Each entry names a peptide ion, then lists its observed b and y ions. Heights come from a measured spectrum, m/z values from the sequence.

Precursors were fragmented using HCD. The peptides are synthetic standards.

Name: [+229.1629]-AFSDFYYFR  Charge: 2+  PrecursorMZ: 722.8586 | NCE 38
175.119; 69 = y1+ | 301.207; 37 = b1+ | 322.187; 10 = y2+ | 448.276; 20 = b2+ | 485.251; 11 = y3+
535.308; 8 = b3+ | 648.314; 6 = y4+ | 650.335; 100 = b4+ | 795.382; 85 = y5+ | 797.403; 68 = b5+
910.409; 8 = y6+ | 960.466; 54 = b6+ | 997.441; 13 = y7+ | 1123.530; 18 = b7+ | 1144.510; 12 = y8+

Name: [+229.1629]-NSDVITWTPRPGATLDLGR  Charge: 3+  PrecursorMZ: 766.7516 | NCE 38
175.119; 23 = y1+ | 232.140; 4 = y2+ | 344.213; 7 = b1+ | 345.224; 100 = y3+ | 431.245; 2 = b2+
450.251; 4 = y9++ | 460.251; 2 = y4+ | 546.272; 32 = b3+ | 576.828; 7 = y11++ | 627.352; 1 = y12++
645.341; 20 = b4+ | 674.383; 1 = y6+ | 700.380; 5 = b10++ | 720.391; 1 = y13++ | 745.420; 1 = y7+
758.425; 16 = b5+ | 770.915; 4 = y14++ | 802.442; 2 = y8+ | 827.457; 2 = y15++ | 859.472; 12 = b6+
863.460; 4 = b14++ | 876.991; 12 = y16++ | 899.495; 21 = y9+ | 920.002; 2 = b15++ | 934.505; 2 = y17++
977.515; 40 = b16++ | 978.021; 44 = y18++ | 1034.057; 1 = b17++ | 1045.552; 2 = b7+ | 1062.568; 5 = b18++
1146.599; 2 = b8+

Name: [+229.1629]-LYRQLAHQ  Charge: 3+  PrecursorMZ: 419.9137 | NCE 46
147.076; 32 = y1+ | 284.135; 7 = y2+ | 331.713; 100 = b3++ | 343.254; 60 = b1+ | 355.172; 1 = y3+
395.742; 38 = b4++ | 452.284; 11 = b5++ | 506.318; 47 = b2+ | 662.419; 33 = b3+ | 790.477; 14 = b4+
903.561; 4 = b5+

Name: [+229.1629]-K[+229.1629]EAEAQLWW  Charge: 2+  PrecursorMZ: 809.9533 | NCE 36
205.097; 2 = y1+ | 391.176; 4 = y2+ | 458.779; 16 = b4++ | 494.297; 21 = b5++ | 558.327; 100 = b6++
587.428; 5 = b1+ | 614.869; 25 = b7++ | 707.908; 2 = b8++ | 716.471; 5 = b2+ | 787.508; 3 = b3+
916.550; 12 = b4+ | 987.588; 14 = b5+ | 1115.646; 23 = b6+ | 1228.730; 7 = b7+

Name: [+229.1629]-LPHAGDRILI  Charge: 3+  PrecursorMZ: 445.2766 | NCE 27
132.102; 6 = y1+ | 245.186; 2 = y2+ | 289.187; 100 = b3++ | 324.705; 18 = b4++ | 343.254; 37 = b1+
353.216; 3 = b5++ | 379.232; 1 = y7++ | 410.729; 3 = b6++ | 440.307; 37 = b2+ | 447.761; 1 = y8++
488.780; 4 = b7++ | 496.288; 4 = y9++ | 514.371; 3 = y4+ | 545.322; 6 = b8++ | 577.366; 5 = b3+
601.864; 11 = b9++ | 629.398; 3 = y5+ | 686.420; 32 = y6+ | 757.457; 48 = y7+ | 894.516; 2 = y8+

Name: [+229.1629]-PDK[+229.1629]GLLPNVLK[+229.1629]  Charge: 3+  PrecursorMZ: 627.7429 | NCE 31
376.276; 15 = y1+ | 400.258; 24 = b3++ | 428.768; 3 = b4++ | 442.250; 11 = b2+ | 456.808; 3 = y6++
485.310; 32 = b5++ | 489.360; 17 = y2+ | 541.852; 100 = b6++ | 588.428; 8 = y3+ | 590.379; 4 = b7++
647.400; 12 = b8++ | 696.934; 14 = b9++ | 702.471; 7 = y4+ | 720.489; 14 = y9++ | 753.476; 7 = b10++
799.524; 58 = y5+ | 912.608; 6 = y6+ | 969.613; 6 = b5+ | 1082.697; 17 = b6+

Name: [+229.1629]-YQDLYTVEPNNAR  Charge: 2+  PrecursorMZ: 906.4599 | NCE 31
175.119; 34 = y1+ | 246.156; 11 = y2+ | 360.199; 4 = y3+ | 393.234; 41 = b1+ | 474.242; 3 = y4+
521.292; 18 = b2+ | 571.295; 100 = y5+ | 636.319; 97 = b3+ | 700.337; 13 = y6+ | 749.403; 28 = b4+
799.406; 11 = y7+ | 900.453; 21 = y8+ | 912.466; 32 = b5+ | 1013.514; 24 = b6+ | 1063.517; 26 = y9+
1112.583; 19 = b7+ | 1176.601; 62 = y10+ | 1241.625; 55 = b8+ | 1291.628; 14 = y11+ | 1419.686; 26 = y12+
1452.721; 3 = b10+ | 1637.801; 11 = b12+

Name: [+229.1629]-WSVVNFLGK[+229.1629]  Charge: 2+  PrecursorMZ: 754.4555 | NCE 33
376.276; 35 = y1+ | 416.250; 98 = b1+ | 433.297; 100 = y2+ | 503.282; 60 = b2+ | 546.381; 45 = y3+
602.350; 57 = b3+ | 693.450; 23 = y4+ | 701.418; 39 = b4+ | 807.493; 36 = y5+ | 815.461; 19 = b5+
906.561; 25 = y6+ | 962.530; 13 = b6+ | 1005.629; 9 = y7+ | 1075.614; 11 = b7+ | 1092.661; 22 = y8+
1132.635; 3 = b8+

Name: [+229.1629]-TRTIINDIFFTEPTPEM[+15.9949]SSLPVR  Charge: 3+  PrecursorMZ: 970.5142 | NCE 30
175.119; 7 = y1+ | 371.240; 22 = y3+ | 516.263; 41 = y9++ | 522.306; 100 = b7++ | 571.356; 4 = y5+
578.848; 56 = b8++ | 615.313; 26 = y11++ | 652.382; 81 = b9++ | 658.388; 7 = y6+ | 725.916; 56 = b10++
776.440; 33 = b11++ | 805.424; 7 = y7+ | 840.962; 78 = b12++ | 889.488; 7 = b13++ | 934.466; 7 = y8+
940.012; 19 = b14++ | 1031.519; 41 = y9+ | 1043.605; 26 = b7+ | 1132.567; 7 = y10+ | 1156.689; 22 = b8+
1213.609; 4 = b19++ | 1229.620; 100 = y11+ | 1303.757; 26 = b9+ | 1358.662; 11 = y12+ | 1450.826; 7 = b10+
1459.710; 11 = y13+ | 1551.873; 4 = b11+ | 1606.778; 7 = y14+ | 1680.916; 15 = b12+

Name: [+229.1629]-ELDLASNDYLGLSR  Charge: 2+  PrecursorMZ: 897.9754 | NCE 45
175.119; 59 = y1+ | 262.151; 16 = y2+ | 359.213; 88 = b1+ | 375.235; 5 = y3+ | 432.257; 13 = y4+
472.297; 18 = b2+ | 545.341; 7 = y5+ | 587.324; 100 = b3+ | 700.408; 26 = b4+ | 708.404; 36 = y6+
771.445; 17 = b5+ | 823.431; 2 = y7+ | 858.477; 4 = b6+ | 937.474; 1 = y8+ | 972.520; 2 = b7+
1024.506; 2 = y9+ | 1087.547; 12 = b8+ | 1095.543; 2 = y10+ | 1208.627; 5 = y11+

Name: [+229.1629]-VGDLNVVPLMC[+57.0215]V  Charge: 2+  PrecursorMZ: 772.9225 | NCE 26
278.117; 24 = y2+ | 409.157; 11 = y3+ | 501.287; 3 = b3+ | 614.371; 1 = b4+ | 619.294; 61 = y5+
718.363; 4 = y6+ | 728.414; 6 = b5+ | 827.482; 24 = b6+ | 926.551; 100 = b7+ | 1136.688; 10 = b9+
1267.728; 11 = b10+

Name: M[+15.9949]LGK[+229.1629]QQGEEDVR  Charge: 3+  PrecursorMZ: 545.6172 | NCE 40
175.119; 25 = y1+ | 261.127; 6 = b2+ | 274.187; 100 = y2+ | 318.148; 2 = b3+ | 338.207; 2 = b4++
389.214; 6 = y3+ | 402.236; 1 = b5++ | 518.257; 8 = y4+ | 647.299; 4 = y5+ | 659.352; 4 = y9++
675.406; 2 = b4+ | 687.862; 16 = y10++ | 704.321; 29 = y6+ | 744.404; 3 = y11++ | 832.380; 7 = y7+
960.438; 4 = y8+

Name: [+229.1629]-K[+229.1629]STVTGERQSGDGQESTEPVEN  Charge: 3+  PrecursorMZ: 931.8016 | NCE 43
133.061; 8 = y1+ | 262.103; 12 = y2+ | 294.218; 5 = b1++ | 337.734; 5 = b2++ | 361.172; 5 = y3+
388.258; 12 = b3++ | 437.792; 11 = b4++ | 458.225; 21 = y4+ | 488.316; 7 = b5++ | 516.826; 4 = b6++
581.348; 12 = b7++ | 587.428; 22 = b1+ | 659.398; 15 = b8++ | 674.460; 5 = b2+ | 723.427; 2 = b9++
766.943; 3 = b10++ | 795.454; 5 = b11++ | 852.968; 100 = b12++ | 874.576; 7 = b4+ | 881.478; 16 = b13++
945.508; 21 = b14++ | 975.624; 4 = b5+ | 1010.029; 18 = b15++ | 1053.545; 8 = b16++ | 1104.069; 6 = b17++
1161.688; 8 = b7+ | 1168.590; 7 = b18++